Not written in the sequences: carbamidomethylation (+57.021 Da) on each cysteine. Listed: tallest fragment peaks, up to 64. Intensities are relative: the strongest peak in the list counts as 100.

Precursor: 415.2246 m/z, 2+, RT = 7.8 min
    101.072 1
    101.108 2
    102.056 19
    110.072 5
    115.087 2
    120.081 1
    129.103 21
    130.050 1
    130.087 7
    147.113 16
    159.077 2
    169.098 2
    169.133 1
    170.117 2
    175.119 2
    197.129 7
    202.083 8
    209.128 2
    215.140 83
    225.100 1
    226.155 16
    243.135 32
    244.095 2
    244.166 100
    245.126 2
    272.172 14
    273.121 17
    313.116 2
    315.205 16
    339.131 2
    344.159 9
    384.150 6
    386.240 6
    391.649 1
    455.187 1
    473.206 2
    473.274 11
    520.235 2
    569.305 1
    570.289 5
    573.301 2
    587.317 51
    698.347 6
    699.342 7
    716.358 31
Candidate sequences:
- LENSAAPK (confident)
Modifications: none
Formula: C35H60N10O13
Monoisotopic mass: 828.4341 Da
Mass error: +0.6 ppm
Intensity explained: 88%
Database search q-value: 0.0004
Species: Homo sapiens
Precursor neutral mass: 828.435 Da
Annotation:
    101.072 1 "unassigned"
    101.108 2 "imm K"
    102.056 19 "imm E"
    110.072 5 "unassigned"
    115.087 2 "unassigned"
    120.081 1 "unassigned"
    129.103 21 "y1-H2O"
    130.050 1 "unassigned"
    130.087 7 "y1-NH3"
    147.113 16 "y1"
    159.077 2 "int SA"
    169.098 2 "int AP"
    169.133 1 "unassigned"
    170.117 2 "unassigned"
    175.119 2 "unassigned"
    197.129 7 "unassigned"
    202.083 8 "int NS"
    209.128 2 "unassigned"
    215.140 83 "a2"
    225.100 1 "unassigned"
    226.155 16 "y2-H2O"
    243.135 32 "b2"
    244.095 2 "int EN"
    244.166 100 "y2"
    245.126 2 "unassigned"
    272.172 14 "unassigned"
    273.121 17 "int NSA"
    313.116 2 "unassigned"
    315.205 16 "y3"
    339.131 2 "unassigned"
    344.159 9 "int NSAA"
    384.150 6 "unassigned"
    386.240 6 "y4"
    391.649 1 "unassigned"
    455.187 1 "unassigned"
    473.206 2 "unassigned"
    473.274 11 "y5"
    520.235 2 "unassigned"
    569.305 1 "y6-H2O"
    570.289 5 "y6-NH3"
    573.301 2 "unassigned"
    587.317 51 "y6"
    698.347 6 "y7-H2O"
    699.342 7 "unassigned"
    716.358 31 "y7"

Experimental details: Species of origin: Homo sapiens. Experimental condition: strain: HEK293T; material: cell lysate; genotype: transient expression of GFP; treatment: GFP bait (control); medium: DMEM with 10% fetal bovine serum; extract: GFP-Trap pulldown. Digestion: trypsin. Tandem mass spectra were obtained on Orbitrap Fusion Lumos by means of HCD fragmentation.